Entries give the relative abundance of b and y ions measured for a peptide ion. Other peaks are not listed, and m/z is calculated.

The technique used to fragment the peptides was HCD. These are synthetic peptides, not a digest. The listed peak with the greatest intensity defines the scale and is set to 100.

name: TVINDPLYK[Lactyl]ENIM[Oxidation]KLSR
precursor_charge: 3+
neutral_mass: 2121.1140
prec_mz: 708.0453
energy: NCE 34
mz_array: [175.119, 314.207, 543.277, 201.123, 904.964, 877.492, 961.506, 1006.535, 439.250, 428.250]
intensity_array: [100, 77, 59, 52, 46, 25, 22, 22, 19, 19]
ion: ["y1", "b3", "b5", "b2", "y14^2+", "y7", "y15^2+", "y8", "y7^2+", "b4"]

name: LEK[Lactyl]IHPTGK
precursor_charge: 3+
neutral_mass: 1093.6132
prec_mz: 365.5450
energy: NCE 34
mz_array: [402.235, 204.134, 305.182, 147.113, 443.250, 539.294, 652.378, 201.621, 270.150, 243.134, 426.751, 852.494, 326.692, 446.250, 491.272, 693.393, 556.334]
intensity_array: [100, 41, 38, 16, 15, 14, 9, 7, 5, 4, 4, 2, 1, 1, 1, 1, 1]
ion: ["y4", "y2", "y3", "y1", "b3", "y5", "y6", "y4^2+", "y5^2+", "b2", "y7^2+", "y7", "y6^2+", "b7^2+", "y8^2+", "b5", "b4"]

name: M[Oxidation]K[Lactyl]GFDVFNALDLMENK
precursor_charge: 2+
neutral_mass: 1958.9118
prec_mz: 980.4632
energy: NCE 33
mz_array: [348.159, 521.239, 405.180, 261.156, 1194.582, 634.323, 749.350, 1047.514, 1612.768, 147.113, 1408.678, 390.198, 862.434, 667.276, 933.471, 524.261, 1293.651, 766.344, 1098.492, 913.412, 552.249, 514.231]
intensity_array: [100, 62, 57, 55, 54, 49, 49, 40, 36, 30, 28, 27, 25, 24, 21, 20, 19, 17, 11, 9, 9, 8]
ion: ["b2", "y4", "b3", "y2", "y10", "y5", "y6", "y9", "y14", "y1", "y12", "y3", "y7", "b5", "y8", "y9^2+", "y11", "b6", "b9", "b7", "b4", "b8^2+"]

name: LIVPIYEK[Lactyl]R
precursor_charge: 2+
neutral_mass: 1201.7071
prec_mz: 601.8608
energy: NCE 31
mz_array: [877.478, 227.175, 439.243, 667.341, 780.425, 976.546, 175.119, 375.235, 488.777, 326.244, 504.278, 423.297, 1089.630, 828.487]
intensity_array: [100, 81, 41, 27, 12, 11, 10, 7, 6, 5, 4, 1, 1, 1]
ion: ["y6", "b2", "y6^2+", "y4", "y5", "y7", "y1", "y2", "y7^2+", "b3", "y3", "b4", "y8", "b7"]

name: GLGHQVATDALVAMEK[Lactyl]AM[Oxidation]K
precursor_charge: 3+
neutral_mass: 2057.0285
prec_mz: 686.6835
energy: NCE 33
mz_array: [950.469, 896.422, 1063.553, 825.384, 475.738, 995.490, 694.344, 879.432, 440.220, 565.301, 294.148, 147.113, 592.320, 365.185, 663.357, 493.252, 171.113, 532.280, 1162.621, 764.405, 1233.659, 413.196, 332.182, 747.375, 228.134, 581.814, 448.714, 1108.574, 382.706, 617.333, 1364.699]
intensity_array: [100, 82, 67, 47, 36, 31, 30, 27, 26, 21, 20, 20, 19, 19, 19, 11, 9, 9, 8, 7, 5, 4, 4, 4, 4, 3, 3, 3, 2, 2, 2]
ion: ["b10", "y7", "b11", "y6", "b10^2+", "y8", "y5", "b9", "b9^2+", "y4", "y2", "y1", "b6", "y3", "b7", "b5", "b2", "b11^2+", "b12", "b8", "b13", "y6^2+", "b7^2+", "b15^2+", "b3", "b12^2+", "y7^2+", "y9", "b8^2+", "b13^2+", "b14"]

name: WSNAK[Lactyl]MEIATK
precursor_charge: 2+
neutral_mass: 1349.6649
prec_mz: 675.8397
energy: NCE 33
mz_array: [319.198, 147.113, 248.160, 432.282, 692.365, 561.324, 274.119, 892.481, 459.199, 659.315, 460.203, 1164.593, 388.162, 1077.561, 963.518, 1103.519]
intensity_array: [100, 87, 70, 58, 53, 44, 41, 27, 22, 20, 16, 14, 14, 13, 13, 7]
ion: ["y3", "y1", "y2", "y4", "y6", "y5", "b2", "y7", "b4", "b5", "b7^2+", "y10", "b3", "y9", "y8", "b9"]

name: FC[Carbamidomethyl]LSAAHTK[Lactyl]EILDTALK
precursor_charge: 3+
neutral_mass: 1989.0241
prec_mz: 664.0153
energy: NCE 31
mz_array: [841.970, 785.428, 147.113, 432.282, 260.197, 670.875, 1203.683, 706.393, 547.309, 660.393, 902.519, 1102.635, 331.234, 773.477, 741.912, 1340.742, 1411.779, 921.985, 1569.848, 922.467, 544.763, 1482.816, 444.705, 551.821, 166.121, 888.403]
intensity_array: [100, 69, 32, 25, 24, 18, 16, 15, 15, 12, 11, 10, 9, 7, 7, 6, 2, 1, 1, 1, 1, 1, 1, 1, 1, 1]
ion: ["y15^2+", "y14^2+", "y1", "y4", "y2", "y11^2+", "y10", "y12^2+", "y5", "y6", "y8", "y9", "y3", "y7", "y13^2+", "y11", "y12", "y16^2+", "y14", "b16^2+", "b9^2+", "y13", "b8^2+", "y9^2+", "y3^2+", "b8"]

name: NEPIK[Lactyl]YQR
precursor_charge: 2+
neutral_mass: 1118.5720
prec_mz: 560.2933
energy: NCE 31
mz_array: [876.494, 438.751, 666.357, 244.093, 466.241, 779.441, 175.119, 303.178, 341.146, 390.224, 333.682, 1005.536, 454.230, 654.346, 409.208, 945.468]
intensity_array: [100, 82, 45, 31, 24, 16, 15, 7, 5, 2, 2, 1, 1, 1, 1, 1]
ion: ["y6", "y6^2+", "y4", "b2", "y3", "y5", "y1", "y2", "b3", "y5^2+", "y4^2+", "y7", "b4", "b5", "b6^2+", "b7"]

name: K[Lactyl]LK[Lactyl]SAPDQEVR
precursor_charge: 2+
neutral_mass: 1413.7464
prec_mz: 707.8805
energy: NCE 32
mz_array: [901.437, 1101.553, 743.368, 175.119, 314.207, 514.324, 814.405, 531.289, 274.187, 571.290, 551.280, 601.356, 646.315, 769.445, 672.393, 372.188, 451.222]
intensity_array: [100, 94, 75, 72, 54, 50, 48, 33, 14, 13, 13, 11, 6, 5, 4, 4, 1]
ion: ["y8", "y9", "y6", "y1", "b2", "b3", "y7", "y4", "y2", "b9^2+", "y9^2+", "b4", "y5", "b6", "b5", "y6^2+", "y8^2+"]

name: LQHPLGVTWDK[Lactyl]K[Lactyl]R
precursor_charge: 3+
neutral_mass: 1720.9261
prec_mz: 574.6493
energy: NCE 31
mz_array: [175.119, 690.378, 876.457, 745.436, 379.209, 977.505, 646.367, 375.235, 438.732, 846.483, 589.346, 423.745, 476.262, 242.150, 489.256, 672.370, 774.414, 740.899, 1133.595, 345.693, 323.687, 516.785, 1032.562, 1246.679]
intensity_array: [100, 86, 46, 25, 24, 18, 17, 16, 11, 10, 10, 7, 7, 6, 5, 4, 3, 3, 3, 2, 1, 1, 1, 1]
ion: ["y1", "y4", "y5", "b7", "b3", "y6", "b6", "y2", "y5^2+", "b8", "b5", "b8^2+", "b4", "b2", "y6^2+", "y10^2+", "b12^2+", "y11^2+", "y8", "y4^2+", "b6^2+", "b9^2+", "b9", "y9"]

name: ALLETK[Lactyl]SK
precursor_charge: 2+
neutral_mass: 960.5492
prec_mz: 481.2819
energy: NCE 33
mz_array: [777.435, 535.309, 664.351, 185.128, 434.261, 234.145, 147.113, 298.213]
intensity_array: [100, 75, 67, 56, 22, 18, 14, 6]
ion: ["y6", "y4", "y5", "b2", "y3", "y2", "y1", "b3"]